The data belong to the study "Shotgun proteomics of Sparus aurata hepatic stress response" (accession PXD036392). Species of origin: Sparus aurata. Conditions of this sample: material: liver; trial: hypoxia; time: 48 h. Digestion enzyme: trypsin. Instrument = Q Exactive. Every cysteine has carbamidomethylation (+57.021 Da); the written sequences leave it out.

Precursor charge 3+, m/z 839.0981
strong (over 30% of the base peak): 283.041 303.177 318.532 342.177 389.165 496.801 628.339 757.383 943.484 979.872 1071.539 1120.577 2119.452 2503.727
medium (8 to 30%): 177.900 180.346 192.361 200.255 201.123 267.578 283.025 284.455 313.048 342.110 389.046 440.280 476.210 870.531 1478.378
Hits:
1) FNQNNLVISSVDIQSVEPIDQR, tentative, 60%
Measured neutral mass: 2514.272 Da
Explained peaks: 303.177 (y2), 628.339 (y5), 757.383 (y6), 1071.539 (y9), 342.177 (internal NNL), 389.165 (internal SSVD)